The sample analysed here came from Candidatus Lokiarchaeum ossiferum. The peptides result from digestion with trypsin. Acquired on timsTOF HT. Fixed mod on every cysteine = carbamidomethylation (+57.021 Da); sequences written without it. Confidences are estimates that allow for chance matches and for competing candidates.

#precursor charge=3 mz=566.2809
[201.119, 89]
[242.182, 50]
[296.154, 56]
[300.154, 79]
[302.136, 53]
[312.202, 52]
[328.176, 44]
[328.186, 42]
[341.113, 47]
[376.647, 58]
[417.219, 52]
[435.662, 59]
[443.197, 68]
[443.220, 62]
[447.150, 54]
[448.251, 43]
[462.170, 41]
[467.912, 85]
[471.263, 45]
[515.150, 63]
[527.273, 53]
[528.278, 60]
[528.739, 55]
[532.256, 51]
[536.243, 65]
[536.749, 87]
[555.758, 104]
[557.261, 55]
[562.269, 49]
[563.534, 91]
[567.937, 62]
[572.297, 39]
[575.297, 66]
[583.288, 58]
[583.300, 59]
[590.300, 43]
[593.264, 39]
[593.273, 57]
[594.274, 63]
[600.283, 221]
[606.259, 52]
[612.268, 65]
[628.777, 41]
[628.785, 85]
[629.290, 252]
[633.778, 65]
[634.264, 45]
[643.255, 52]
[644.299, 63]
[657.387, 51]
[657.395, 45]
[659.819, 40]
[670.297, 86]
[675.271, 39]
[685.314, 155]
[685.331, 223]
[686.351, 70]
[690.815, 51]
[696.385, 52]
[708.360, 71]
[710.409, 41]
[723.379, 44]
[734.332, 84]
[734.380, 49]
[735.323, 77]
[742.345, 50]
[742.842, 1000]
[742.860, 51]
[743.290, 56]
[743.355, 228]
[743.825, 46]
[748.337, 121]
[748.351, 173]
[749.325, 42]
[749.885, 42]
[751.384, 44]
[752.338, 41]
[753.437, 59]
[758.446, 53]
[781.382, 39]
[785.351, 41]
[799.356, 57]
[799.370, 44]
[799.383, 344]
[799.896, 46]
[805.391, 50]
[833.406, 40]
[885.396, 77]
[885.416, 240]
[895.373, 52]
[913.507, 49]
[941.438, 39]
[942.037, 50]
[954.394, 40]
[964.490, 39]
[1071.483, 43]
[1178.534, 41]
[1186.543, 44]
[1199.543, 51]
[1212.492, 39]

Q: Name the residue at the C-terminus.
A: Arginine (R).

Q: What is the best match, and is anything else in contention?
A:
* VLDLANWHSEEEVR - 99%

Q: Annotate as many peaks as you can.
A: internal DLA = 300.154; b3 = 328.186; y8^2 = 536.243; y8^2+i = 536.749; b10^2 = 583.288; y9^2 = 593.264; y10^2 = 628.785; y5-NH3 = 644.299; y11^2 = 685.331; y12-NH3^2 = 734.332; y12^2 = 742.842; y6 = 748.351; y13^2 = 799.383; y7 = 885.416; y8 = 1071.483